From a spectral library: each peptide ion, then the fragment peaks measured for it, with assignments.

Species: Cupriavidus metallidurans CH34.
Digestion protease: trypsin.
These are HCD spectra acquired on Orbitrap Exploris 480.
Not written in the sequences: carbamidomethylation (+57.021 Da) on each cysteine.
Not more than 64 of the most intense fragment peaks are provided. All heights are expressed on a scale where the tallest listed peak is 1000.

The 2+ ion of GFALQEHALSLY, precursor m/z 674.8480
-----
(141.102,166)
(143.118,180)
(145.097,133)
(147.113,268)
(155.082,187)
(157.098,194)
(157.133,414)
(165.055,461)
(169.133,285)
(171.148,177)
(173.092,283)
(173.129,445)
(175.119,501)
(177.102,1000) [a2]
(182.081,699) [y1]
(183.150,167)
(185.128,399)
(185.164,145)
(187.144,202)
(201.124,351)
(205.097,849) [b2]
(211.144,219)
(228.134,143)
(237.122,284)
(238.119,148)
(242.149,132)
(244.166,290)
(247.107,212)
(251.150,147)
(253.190,153)
(265.119,181)
(268.164,189)
(274.188,256)
(276.134,453) [b3]
(298.138,179)
(325.188,149)
(360.193,198)
(362.172,204)
(370.206,234)
(389.221,144) [b4]
(391.203,154)
(395.168,160) [int(QEH)]
(466.201,136) [int(QEHA)]
(579.279,241)
(615.378,150)
(650.313,187)
(686.422,521)
(755.399,159)
(763.397,178)
(783.388,204) [b7]
(799.500,363)
(832.418,147) [y7]
(850.451,150)
(854.418,397) [b8]
(855.435,215)
(912.587,174)
(967.510,190) [b9]
(1035.493,241)
(1036.504,337)
(1054.528,265) [b10]
(1063.555,259)
(1065.517,162)
(1066.654,184)
(1167.713,203)
-----
P(correct): 99%

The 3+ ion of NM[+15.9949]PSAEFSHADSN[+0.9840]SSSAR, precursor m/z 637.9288
-----
(153.067,115)
(170.093,684)
(175.119,398) [y1]
(181.060,1000)
(182.067,202)
(185.093,152) [int(PS)]
(198.089,149) [b2-CH4SO]
(225.098,105) [int(SH)]
(237.454,115)
(238.119,122) [int(PSA-H2O)]
(245.062,181) [b2-NH3]
(255.774,98)
(256.130,124) [int(PSA)]
(262.086,717) [b2]
(304.162,397)
(327.165,94)
(341.629,95)
(385.173,260) [int(PSAE)]
(433.205,167)
(507.252,688) [y5]
(508.246,121)
(509.229,176)
(516.723,267) [y10^2+]
(560.231,105) [y11^2+]
(562.244,244)
(590.919,117)
(605.247,172) [y6-NH3]
(622.279,186) [y6]
(633.772,157) [y12^2+]
(649.280,872)
(709.314,423) [y7]
(710.306,143)
(757.332,106)
(777.348,273)
(777.828,260)
(783.318,124)
(816.846,183) [y16-H2O^2+]
(824.332,563) [y8]
(825.853,393) [y16^2+]
(868.257,110)
(895.382,631) [y9]
(1028.441,102)
(1032.431,247) [y10]
(1119.469,320) [y11]
(1203.224,108)
(1266.518,202) [y12]
(1666.799,123)
-----
P(correct): 98%

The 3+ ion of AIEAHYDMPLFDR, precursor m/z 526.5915
-----
(157.133,604) [a2]
(158.094,161) [y1-NH3]
(159.076,597)
(159.090,675)
(159.106,101)
(169.134,169)
(171.113,207)
(173.092,270)
(175.118,893) [y1]
(183.150,200)
(185.128,355) [b2]
(197.128,152)
(201.086,231)
(201.124,191)
(209.104,170)
(215.139,166)
(216.098,636)
(228.136,226)
(233.164,417)
(242.150,93)
(245.075,107)
(247.150,114)
(301.187,264)
(316.114,393)
(320.138,107)
(322.187,255)
(324.182,107) [y5^2+]
(329.186,127)
(338.143,167)
(344.210,169)
(347.171,174)
(352.164,215)
(388.141,91)
(388.197,632)
(389.195,133)
(428.204,129)
(437.214,359) [y3]
(481.560,95)
(516.254,250)
(522.271,132) [b5]
(534.264,646)
(550.297,287) [y4]
(575.277,134)
(589.280,102)
(597.278,192) [y9^2+]
(644.288,127)
(647.348,350) [y5]
(707.202,100)
(720.346,1000)
(758.430,223)
(778.401,189) [y6]
(800.354,207) [b7]
(821.391,875)
(857.501,132)
(893.422,177) [y7]
(904.403,109)
(934.483,211)
(935.474,159)
(1049.500,287)
(1050.519,122)
(1056.487,355) [y8]
(1178.547,146)
(1249.582,192)
(1489.148,99)
-----
P(correct): 90%